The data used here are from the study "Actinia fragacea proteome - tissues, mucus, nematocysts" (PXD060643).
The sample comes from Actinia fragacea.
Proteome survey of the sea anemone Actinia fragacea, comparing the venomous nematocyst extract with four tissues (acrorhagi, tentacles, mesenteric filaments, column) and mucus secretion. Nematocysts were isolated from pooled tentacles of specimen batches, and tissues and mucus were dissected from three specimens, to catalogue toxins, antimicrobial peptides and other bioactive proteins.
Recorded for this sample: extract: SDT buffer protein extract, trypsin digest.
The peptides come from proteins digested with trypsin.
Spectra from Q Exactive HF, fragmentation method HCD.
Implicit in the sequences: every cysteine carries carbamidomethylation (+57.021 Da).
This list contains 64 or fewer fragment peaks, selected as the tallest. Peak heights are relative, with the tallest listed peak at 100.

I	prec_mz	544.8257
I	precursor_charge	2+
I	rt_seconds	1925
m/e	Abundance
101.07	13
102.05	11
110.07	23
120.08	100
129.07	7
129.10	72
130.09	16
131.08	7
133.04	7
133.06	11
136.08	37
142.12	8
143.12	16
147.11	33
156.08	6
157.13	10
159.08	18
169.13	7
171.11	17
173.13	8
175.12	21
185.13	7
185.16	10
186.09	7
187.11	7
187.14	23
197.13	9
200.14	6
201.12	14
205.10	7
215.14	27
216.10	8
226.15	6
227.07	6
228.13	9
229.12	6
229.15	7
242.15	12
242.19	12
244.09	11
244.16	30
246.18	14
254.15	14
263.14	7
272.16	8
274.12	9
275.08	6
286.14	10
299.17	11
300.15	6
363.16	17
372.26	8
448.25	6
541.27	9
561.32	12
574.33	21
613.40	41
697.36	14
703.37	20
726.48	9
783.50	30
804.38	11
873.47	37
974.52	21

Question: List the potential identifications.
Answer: TGFGIGALKPK, probability 99%

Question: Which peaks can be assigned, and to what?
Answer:
- 120.08: F immonium
- 129.10: y1-H2O
- 130.09: y1-NH3
- 131.08: a2
- 147.11: y1
- 159.08: b2
- 226.15: y2-H2O
- 228.13: GIG internal
- 242.15: IGA internal
- 244.16: y2
- 299.17: GIGA internal
- 363.16: b4
- 372.26: y3
- 613.40: y6
- 726.48: y7
- 783.50: y8

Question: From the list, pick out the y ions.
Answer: y1, y2, y3, y6, y7 and y8.

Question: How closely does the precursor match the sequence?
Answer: The error is -2.0 ppm, given a calculated m/z of 544.8268.

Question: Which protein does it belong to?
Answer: CD109 antigen (LOC116299474, A0A6P8I7L3, Actinia tenebrosa), residues 753 to 763.

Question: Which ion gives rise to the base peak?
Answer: m/z 120.08 is F immonium: the immonium ion of phenylalanine.